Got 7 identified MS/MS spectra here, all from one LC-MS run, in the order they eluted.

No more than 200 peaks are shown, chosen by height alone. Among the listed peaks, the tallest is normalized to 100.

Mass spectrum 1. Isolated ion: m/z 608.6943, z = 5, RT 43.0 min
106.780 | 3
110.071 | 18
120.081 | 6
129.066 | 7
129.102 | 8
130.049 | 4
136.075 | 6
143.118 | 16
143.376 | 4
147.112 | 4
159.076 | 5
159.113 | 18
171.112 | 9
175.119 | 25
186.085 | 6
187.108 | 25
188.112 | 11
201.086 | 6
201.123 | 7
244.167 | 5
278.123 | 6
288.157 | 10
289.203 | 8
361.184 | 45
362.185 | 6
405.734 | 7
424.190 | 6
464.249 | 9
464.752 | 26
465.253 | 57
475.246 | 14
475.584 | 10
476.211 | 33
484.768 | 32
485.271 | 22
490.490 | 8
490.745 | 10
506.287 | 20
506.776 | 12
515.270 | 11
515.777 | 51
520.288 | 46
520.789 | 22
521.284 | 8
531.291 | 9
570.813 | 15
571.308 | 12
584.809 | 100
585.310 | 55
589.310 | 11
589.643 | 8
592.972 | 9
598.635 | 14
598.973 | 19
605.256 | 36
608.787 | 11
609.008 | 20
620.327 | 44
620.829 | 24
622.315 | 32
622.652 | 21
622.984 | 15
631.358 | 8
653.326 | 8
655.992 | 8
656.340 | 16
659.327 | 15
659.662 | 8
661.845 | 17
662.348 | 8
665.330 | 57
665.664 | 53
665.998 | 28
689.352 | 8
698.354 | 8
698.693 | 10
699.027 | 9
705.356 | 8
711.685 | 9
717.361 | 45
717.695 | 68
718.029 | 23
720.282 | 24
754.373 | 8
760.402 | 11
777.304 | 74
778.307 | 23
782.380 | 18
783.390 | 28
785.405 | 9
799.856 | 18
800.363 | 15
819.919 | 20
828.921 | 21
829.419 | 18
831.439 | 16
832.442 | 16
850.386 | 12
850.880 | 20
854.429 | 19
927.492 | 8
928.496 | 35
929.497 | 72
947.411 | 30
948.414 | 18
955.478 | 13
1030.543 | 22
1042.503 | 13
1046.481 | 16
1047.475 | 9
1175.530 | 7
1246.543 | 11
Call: RRPSALETGAEATTGASHAEVGLGDEDGER (99%)
Identified fragments: [(175.119, "y1"), (361.184, "y3"), (476.211, "y4"), (605.256, "y5"), (720.282, "y6"), (777.304, "y7"), (947.411, "y9"), (1046.481, "y10"), (1175.530, "y11"), (799.856, "y16^2"), (850.386, "y17^2"), (405.734, "b7^2"), (484.768, "b9^2"), (520.288, "b10^2"), (584.809, "b11^2"), (620.327, "b12^2"), (785.405, "b16^2"), (828.921, "b17^2"), (598.635, "b18^3"), (622.315, "b19^3"), (665.330, "b20^3"), (698.354, "b21^3"), (717.361, "b22^3"), (661.845, "b13-H2O^2"), (819.919, "b17-H2O^2"), (129.066, "internal GA"), (143.118, "internal GL-CO"), (159.076, "internal SA"), (171.112, "internal GL"), (201.086, "internal AE"), (110.071, "immonium H"), (362.185, "y3 13C"), (485.271, "b9^2 13C"), (520.789, "b10^2 13C"), (585.310, "b11^2 13C"), (598.973, "b18^3 13C"), (620.829, "b12^2 13C"), (622.652, "b19^3 13C"), (622.984, "b19^3 13C2"), (662.348, "b13-H2O^2 13C"), (665.664, "b20^3 13C"), (665.998, "b20^3 13C2"), (698.693, "b21^3 13C"), (699.027, "b21^3 13C2"), (717.695, "b22^3 13C"), (718.029, "b22^3 13C2"), (778.307, "y7 13C"), (800.363, "y16^2 13C"), (829.419, "b17^2 13C"), (850.880, "y17^2 13C"), (948.414, "y9 13C")]

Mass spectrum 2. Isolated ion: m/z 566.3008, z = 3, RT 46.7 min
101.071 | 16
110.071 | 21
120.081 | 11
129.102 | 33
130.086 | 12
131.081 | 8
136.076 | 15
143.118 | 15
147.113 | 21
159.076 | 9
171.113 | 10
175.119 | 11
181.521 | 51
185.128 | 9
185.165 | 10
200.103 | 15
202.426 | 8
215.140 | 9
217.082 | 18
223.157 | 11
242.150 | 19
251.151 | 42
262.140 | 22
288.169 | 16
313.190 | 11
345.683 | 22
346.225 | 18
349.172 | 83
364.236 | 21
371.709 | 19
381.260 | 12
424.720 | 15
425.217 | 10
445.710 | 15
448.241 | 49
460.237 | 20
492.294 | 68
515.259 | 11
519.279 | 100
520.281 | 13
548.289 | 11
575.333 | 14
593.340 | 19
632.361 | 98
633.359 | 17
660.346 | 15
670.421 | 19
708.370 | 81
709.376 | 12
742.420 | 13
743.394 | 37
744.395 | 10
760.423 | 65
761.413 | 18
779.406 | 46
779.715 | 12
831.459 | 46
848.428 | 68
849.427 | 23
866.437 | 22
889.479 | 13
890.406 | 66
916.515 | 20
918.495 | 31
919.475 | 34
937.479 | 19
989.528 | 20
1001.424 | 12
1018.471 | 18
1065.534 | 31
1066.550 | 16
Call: HLLQTDASAQLAVSDK (99%)
Identified fragments: [(147.113, "y1"), (262.140, "y2"), (349.172, "y3"), (448.241, "y4"), (519.279, "y5"), (632.361, "y6"), (760.423, "y7"), (831.459, "y8"), (918.495, "y9"), (989.528, "y10"), (251.151, "b2"), (364.236, "b3"), (492.294, "b4"), (593.340, "b5"), (708.370, "b6"), (779.406, "b7"), (866.437, "b8"), (937.479, "b9"), (1065.534, "b10"), (129.102, "y1-H2O"), (130.086, "y1-NH3"), (743.394, "y7-NH3"), (371.709, "y7-H2O^2"), (346.225, "b3-H2O"), (575.333, "b5-H2O"), (288.169, "b5-H2O^2"), (345.683, "b6-H2O^2"), (848.428, "b8-H2O"), (424.720, "b8-H2O^2"), (460.237, "b9-H2O^2"), (223.157, "a2"), (131.081, "internal AS-CO"), (143.118, "internal AV-CO"), (159.076, "internal AS"), (171.113, "internal AV"), (185.128, "internal LA"), (200.103, "internal AQ"), (217.082, "internal TD"), (242.150, "internal LQ"), (313.190, "internal AQL"), (101.071, "immonium Q"), (110.071, "immonium H"), (520.281, "y5 13C"), (633.359, "y6 13C"), (709.376, "b6 13C"), (744.395, "y7-NH3 13C"), (849.427, "b8-H2O 13C")]

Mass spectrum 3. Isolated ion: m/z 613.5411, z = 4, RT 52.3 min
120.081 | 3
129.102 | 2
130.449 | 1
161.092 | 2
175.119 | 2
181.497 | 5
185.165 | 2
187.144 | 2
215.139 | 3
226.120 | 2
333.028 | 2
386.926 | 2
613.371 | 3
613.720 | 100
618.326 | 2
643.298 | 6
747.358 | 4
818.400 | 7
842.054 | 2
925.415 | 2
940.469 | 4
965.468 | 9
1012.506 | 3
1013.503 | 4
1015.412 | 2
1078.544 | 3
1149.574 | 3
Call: TSNEEGRDAGGEVALFAEEEGKR (90%)
Identified fragments: [(175.119, "y1"), (618.326, "y5"), (747.358, "y6"), (818.400, "y7"), (965.468, "y8"), (1078.544, "y9"), (1149.574, "y10"), (161.092, "a2"), (120.081, "immonium F")]

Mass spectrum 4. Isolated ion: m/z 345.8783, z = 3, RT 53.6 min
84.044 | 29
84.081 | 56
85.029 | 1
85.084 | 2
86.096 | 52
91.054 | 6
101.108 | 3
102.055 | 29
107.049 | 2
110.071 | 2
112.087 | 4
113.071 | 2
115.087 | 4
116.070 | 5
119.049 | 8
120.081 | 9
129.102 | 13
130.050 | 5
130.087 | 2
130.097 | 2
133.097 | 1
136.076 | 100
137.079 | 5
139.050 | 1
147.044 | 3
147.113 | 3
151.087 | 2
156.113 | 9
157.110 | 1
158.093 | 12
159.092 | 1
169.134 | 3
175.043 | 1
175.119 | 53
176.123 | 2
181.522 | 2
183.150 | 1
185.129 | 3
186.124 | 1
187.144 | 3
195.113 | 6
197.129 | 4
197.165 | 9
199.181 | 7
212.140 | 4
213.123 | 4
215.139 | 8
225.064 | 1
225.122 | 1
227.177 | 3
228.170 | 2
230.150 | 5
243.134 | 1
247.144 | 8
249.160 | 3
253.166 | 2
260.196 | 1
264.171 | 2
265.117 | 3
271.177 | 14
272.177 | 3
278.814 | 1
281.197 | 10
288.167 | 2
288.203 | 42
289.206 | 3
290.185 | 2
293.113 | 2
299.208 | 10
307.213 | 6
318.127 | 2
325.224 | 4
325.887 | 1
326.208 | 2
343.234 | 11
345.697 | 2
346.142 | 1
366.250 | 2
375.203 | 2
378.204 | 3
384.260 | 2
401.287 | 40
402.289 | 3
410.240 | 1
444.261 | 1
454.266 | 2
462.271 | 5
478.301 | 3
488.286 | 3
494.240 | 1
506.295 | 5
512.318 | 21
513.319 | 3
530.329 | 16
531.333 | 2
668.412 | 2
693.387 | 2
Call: KTLYELLR (99%)
Identified fragments: [(175.119, "y1"), (288.203, "y2"), (401.287, "y3"), (530.329, "y4"), (693.387, "y5"), (454.266, "y7^2"), (230.150, "b2"), (343.234, "b3"), (506.295, "b4"), (157.110, "y1-H2O"), (158.093, "y1-NH3"), (271.177, "y2-NH3"), (384.260, "y3-NH3"), (512.318, "y4-H2O"), (212.140, "b2-H2O"), (213.123, "b2-NH3"), (325.224, "b3-H2O"), (326.208, "b3-NH3"), (488.286, "b4-H2O"), (101.108, "a1"), (478.301, "a4"), (187.144, "internal TL-CO"), (197.129, "internal TL-H2O"), (199.181, "internal LL-CO"), (215.139, "internal TL"), (225.122, "internal EL-H2O"), (227.177, "internal LL"), (243.134, "internal EL"), (265.117, "internal YE-CO"), (293.113, "internal YE"), (378.204, "internal TLY"), (84.044, "immonium E-H2O"), (84.081, "immonium K-NH3"), (86.096, "immonium L/I"), (102.055, "immonium E"), (112.087, "immonium R-NH3"), (136.076, "immonium Y"), (85.084, "immonium K-NH3 13C"), (137.079, "immonium Y 13C"), (176.123, "y1 13C"), (272.177, "y2-NH3 13C"), (289.206, "y2 13C"), (402.289, "y3 13C"), (513.319, "y4-H2O 13C"), (531.333, "y4 13C")]

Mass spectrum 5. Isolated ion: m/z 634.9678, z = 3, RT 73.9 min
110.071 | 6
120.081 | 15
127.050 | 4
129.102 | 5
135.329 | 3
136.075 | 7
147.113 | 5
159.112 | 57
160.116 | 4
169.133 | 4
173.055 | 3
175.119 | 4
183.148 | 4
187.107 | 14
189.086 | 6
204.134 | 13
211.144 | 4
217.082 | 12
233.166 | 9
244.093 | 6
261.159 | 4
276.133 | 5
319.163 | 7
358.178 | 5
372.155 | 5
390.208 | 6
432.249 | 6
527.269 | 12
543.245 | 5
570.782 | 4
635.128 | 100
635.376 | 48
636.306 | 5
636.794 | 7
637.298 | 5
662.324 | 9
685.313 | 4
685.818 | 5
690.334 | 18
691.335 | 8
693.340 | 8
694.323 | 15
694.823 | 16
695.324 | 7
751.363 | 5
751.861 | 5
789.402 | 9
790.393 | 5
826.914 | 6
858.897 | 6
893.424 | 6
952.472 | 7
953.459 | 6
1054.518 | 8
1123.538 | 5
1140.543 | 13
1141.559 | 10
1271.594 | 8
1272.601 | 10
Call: GDAGAFLMSTYVYHNTR (99%)
Identified fragments: [(175.119, "y1"), (390.208, "y3"), (527.269, "y4"), (690.334, "y5"), (789.402, "y6"), (952.472, "y7"), (1140.543, "y9"), (570.782, "y9^2"), (1271.594, "y10"), (173.055, "b2"), (244.093, "b3"), (372.155, "b5"), (1123.538, "y9-NH3"), (276.133, "internal GAF"), (110.071, "immonium H"), (120.081, "immonium F"), (136.075, "immonium Y"), (691.335, "y5 13C"), (1272.601, "y10 13C")]

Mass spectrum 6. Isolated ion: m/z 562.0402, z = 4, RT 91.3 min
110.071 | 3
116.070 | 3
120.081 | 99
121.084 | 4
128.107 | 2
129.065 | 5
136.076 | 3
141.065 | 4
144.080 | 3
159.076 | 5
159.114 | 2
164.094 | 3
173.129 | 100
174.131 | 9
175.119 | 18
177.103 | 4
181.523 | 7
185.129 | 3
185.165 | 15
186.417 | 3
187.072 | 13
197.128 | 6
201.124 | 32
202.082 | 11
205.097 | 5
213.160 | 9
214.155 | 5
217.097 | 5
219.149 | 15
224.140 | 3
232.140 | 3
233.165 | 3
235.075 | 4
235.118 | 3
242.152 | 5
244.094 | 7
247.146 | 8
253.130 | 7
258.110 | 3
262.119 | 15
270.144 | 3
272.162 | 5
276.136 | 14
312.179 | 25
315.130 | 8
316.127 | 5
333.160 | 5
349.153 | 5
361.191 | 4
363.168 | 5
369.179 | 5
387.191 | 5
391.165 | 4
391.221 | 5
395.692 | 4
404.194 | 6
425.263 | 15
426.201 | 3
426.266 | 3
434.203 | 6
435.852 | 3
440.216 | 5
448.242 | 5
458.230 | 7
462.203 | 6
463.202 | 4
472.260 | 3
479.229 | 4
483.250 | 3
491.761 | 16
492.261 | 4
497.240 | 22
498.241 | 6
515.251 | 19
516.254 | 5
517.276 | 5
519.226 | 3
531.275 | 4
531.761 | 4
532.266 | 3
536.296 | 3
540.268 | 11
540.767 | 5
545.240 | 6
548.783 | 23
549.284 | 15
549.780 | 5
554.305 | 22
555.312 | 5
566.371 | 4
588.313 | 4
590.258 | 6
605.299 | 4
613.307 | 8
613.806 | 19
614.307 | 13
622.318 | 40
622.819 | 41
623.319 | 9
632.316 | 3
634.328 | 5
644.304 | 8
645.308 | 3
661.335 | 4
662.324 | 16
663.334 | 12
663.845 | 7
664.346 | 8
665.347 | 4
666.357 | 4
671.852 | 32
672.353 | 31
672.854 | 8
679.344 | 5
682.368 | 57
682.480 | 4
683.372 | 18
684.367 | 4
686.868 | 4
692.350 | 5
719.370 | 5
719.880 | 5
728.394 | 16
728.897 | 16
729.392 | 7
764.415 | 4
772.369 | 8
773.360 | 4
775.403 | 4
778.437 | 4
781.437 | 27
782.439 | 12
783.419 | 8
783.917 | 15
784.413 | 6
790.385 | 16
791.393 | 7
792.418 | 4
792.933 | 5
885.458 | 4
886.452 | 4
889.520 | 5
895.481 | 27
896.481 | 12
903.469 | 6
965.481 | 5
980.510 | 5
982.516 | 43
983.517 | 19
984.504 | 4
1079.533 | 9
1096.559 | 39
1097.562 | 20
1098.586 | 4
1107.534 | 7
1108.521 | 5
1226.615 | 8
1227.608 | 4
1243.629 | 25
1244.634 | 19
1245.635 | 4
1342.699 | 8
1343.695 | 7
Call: SLADAGFQIVFNSNVQELHR (99%)
Identified fragments: [(175.119, "y1"), (312.179, "y2"), (425.263, "y3"), (554.305, "y4"), (682.368, "y5"), (781.437, "y6"), (391.221, "y6^2"), (895.481, "y7"), (448.242, "y7^2"), (982.516, "y8"), (491.761, "y8^2"), (1096.559, "y9"), (548.783, "y9^2"), (1243.629, "y10"), (622.318, "y10^2"), (1342.699, "y11"), (671.852, "y11^2"), (728.394, "y12^2"), (792.418, "y13^2"), (201.124, "b2"), (272.162, "b3"), (387.191, "b4"), (458.230, "b5"), (515.251, "b6"), (662.324, "b7"), (790.385, "b8"), (903.469, "b9"), (536.296, "y4-H2O"), (764.415, "y6-NH3"), (965.481, "y8-NH3"), (483.250, "y8-NH3^2"), (1079.533, "y9-NH3"), (540.268, "y9-NH3^2"), (1226.615, "y10-NH3"), (613.307, "y10-H2O^2"), (613.806, "y10-NH3^2"), (719.880, "y12-NH3^2"), (783.419, "y13-H2O^2"), (783.917, "y13-NH3^2"), (369.179, "b4-H2O"), (440.216, "b5-H2O"), (497.240, "b6-H2O"), (644.304, "b7-H2O"), (772.369, "b8-H2O"), (773.360, "b8-NH3"), (885.458, "b9-H2O"), (173.129, "a2"), (634.328, "a7"), (159.076, "internal AD-CO"), (177.103, "internal GF-CO"), (185.129, "internal LA"), (185.165, "internal IV-CO"), (187.072, "internal AD"), (202.082, "internal NS"), (205.097, "internal GF"), (213.160, "internal IV"), (214.155, "internal QI-CO"), (219.149, "internal VF-CO"), (242.152, "internal QI"), (244.094, "internal DAG"), (247.146, "internal VF"), (258.110, "internal QE"), (262.119, "internal FN"), (276.136, "internal FQ"), (315.130, "internal ADAG"), (316.127, "internal NSN"), (333.160, "internal GFQ"), (349.153, "internal FNS"), (361.191, "internal VFN"), (391.165, "internal DAGF"), (404.194, "internal AGFQ"), (110.071, "immonium H"), (120.081, "immonium F"), (121.084, "immonium F 13C"), (174.131, "a2 13C"), (426.266, "y3 13C"), (492.261, "y8^2 13C"), (498.241, "b6-H2O 13C"), (516.254, "b6 13C"), (540.767, "y9-NH3^2 13C"), (549.284, "y9^2 13C"), (549.780, "y9^2 13C2"), (555.312, "y4 13C"), (614.307, "y10-NH3^2 13C"), (622.819, "y10^2 13C"), (623.319, "y10^2 13C2"), (645.308, "b7-H2O 13C"), (672.353, "y11^2 13C"), (672.854, "y11^2 13C2"), (683.372, "y5 13C"), (728.897, "y12^2 13C"), (729.392, "y12^2 13C2"), (782.439, "y6 13C"), (784.413, "y13-NH3^2 13C"), (791.393, "b8 13C"), (896.481, "y7 13C"), (983.517, "y8 13C"), (1097.562, "y9 13C"), (1227.608, "y10-NH3 13C"), (1244.634, "y10 13C"), (1245.635, "y10 13C2"), (1343.695, "y11 13C")]

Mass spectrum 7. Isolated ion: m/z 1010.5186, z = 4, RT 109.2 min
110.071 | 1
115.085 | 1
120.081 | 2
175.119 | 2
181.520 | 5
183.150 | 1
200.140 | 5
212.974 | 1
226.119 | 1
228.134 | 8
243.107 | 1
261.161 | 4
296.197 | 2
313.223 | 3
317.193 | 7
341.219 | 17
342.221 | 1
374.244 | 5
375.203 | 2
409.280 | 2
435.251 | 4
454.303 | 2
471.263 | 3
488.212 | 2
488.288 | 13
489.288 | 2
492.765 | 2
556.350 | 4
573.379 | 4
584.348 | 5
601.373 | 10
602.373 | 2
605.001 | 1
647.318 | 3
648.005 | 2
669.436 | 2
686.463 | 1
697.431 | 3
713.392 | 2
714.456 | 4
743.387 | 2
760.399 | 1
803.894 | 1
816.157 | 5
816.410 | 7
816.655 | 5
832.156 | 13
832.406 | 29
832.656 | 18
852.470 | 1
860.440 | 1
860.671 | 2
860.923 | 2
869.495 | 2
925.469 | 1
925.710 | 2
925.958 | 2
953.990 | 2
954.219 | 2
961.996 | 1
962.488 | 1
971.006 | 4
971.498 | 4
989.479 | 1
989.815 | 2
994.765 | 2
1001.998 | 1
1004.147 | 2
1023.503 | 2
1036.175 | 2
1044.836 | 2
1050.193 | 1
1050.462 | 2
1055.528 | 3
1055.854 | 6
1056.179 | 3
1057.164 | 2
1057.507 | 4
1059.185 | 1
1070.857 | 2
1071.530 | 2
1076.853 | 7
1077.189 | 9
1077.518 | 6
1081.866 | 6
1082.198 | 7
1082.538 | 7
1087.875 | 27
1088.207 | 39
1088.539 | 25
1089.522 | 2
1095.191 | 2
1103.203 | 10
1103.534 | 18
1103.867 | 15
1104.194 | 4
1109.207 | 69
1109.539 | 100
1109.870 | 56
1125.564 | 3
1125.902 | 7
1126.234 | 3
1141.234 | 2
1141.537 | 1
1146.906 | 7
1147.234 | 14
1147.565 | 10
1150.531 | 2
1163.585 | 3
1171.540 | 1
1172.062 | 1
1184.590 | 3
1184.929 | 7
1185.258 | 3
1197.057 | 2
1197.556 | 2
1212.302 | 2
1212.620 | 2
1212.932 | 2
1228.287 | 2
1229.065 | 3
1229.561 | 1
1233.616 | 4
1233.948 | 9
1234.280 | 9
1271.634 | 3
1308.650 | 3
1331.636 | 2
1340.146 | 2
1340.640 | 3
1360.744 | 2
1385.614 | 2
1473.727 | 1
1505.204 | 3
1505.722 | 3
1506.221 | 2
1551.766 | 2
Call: NLLFLLPPTHVDM[Oxidation]ETFVDEIGRFPQEDRPLADAAR (90%)
Identified fragments: [(175.119, "y1"), (317.193, "y3"), (713.392, "y7"), (869.495, "y8"), (435.251, "y8^2"), (492.765, "y9^2"), (971.006, "y17^2"), (1340.146, "y23^2"), (1076.853, "y28^3"), (1109.207, "y29^3"), (1146.906, "y30^3"), (1184.590, "y31^3"), (1233.616, "y32^3"), (925.469, "y32^4"), (228.134, "b2"), (341.219, "b3"), (488.288, "b4"), (601.373, "b5"), (714.456, "b6"), (852.470, "y8-NH3"), (961.996, "y17-H2O^2"), (1331.636, "y23-NH3^2"), (471.263, "b4-NH3"), (584.348, "b5-NH3"), (697.431, "b6-NH3"), (860.440, "b15-H2O^2"), (200.140, "a2"), (313.223, "a3"), (573.379, "a5"), (686.463, "a6"), (226.119, "internal PQ"), (261.161, "internal LF"), (374.244, "internal LLF"), (647.318, "internal PPTHVD"), (110.071, "immonium H"), (120.081, "immonium F"), (342.221, "b3 13C"), (489.288, "b4 13C"), (602.373, "b5 13C"), (1077.189, "y28^3 13C"), (1077.518, "y28^3 13C2"), (1109.539, "y29^3 13C"), (1109.870, "y29^3 13C2"), (1147.234, "y30^3 13C"), (1147.565, "y30^3 13C2"), (1184.929, "y31^3 13C"), (1185.258, "y31^3 13C2"), (1233.948, "y32^3 13C"), (1234.280, "y32^3 13C2"), (1340.640, "y23^2 13C")]

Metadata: Material from Toxoplasma gondii ME49 was analysed. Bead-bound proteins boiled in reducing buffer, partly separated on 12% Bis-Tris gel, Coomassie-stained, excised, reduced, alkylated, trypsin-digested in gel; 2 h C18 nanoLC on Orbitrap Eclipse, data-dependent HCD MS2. Recorded for this sample: strain: ME49; extract: in-gel tryptic digest. Proteolytic enzyme: trypsin. Spectra were acquired on Orbitrap Eclipse.